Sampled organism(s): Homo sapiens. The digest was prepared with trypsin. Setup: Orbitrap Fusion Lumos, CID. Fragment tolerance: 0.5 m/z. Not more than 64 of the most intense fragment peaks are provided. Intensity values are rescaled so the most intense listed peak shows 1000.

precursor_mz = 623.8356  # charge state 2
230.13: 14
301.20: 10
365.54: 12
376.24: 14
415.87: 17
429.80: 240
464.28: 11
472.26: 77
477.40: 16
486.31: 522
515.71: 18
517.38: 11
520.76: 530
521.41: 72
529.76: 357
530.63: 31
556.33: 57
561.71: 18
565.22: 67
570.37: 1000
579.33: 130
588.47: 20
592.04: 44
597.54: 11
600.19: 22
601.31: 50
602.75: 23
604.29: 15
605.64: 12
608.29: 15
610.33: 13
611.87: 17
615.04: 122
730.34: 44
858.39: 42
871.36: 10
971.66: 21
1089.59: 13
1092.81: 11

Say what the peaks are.
- 570.37: b8-H2O 2+
- 520.76: b7-H2O 2+
- 486.31: b6 2+
- 529.76: b7 2+
- 429.80: b5 2+
- 579.33: b8 2+
- 615.04: prec-H2O 2+
- 601.31: b3
- 730.34: b4
- 858.39: b5
- 971.66: b6

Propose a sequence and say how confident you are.
[TMT6plex]-AYHEQLSVA
ID confidence: 99%

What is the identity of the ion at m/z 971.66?
At m/z 971.66: b6, corresponding to the first 6 residues (AYHEQL), charge 1+.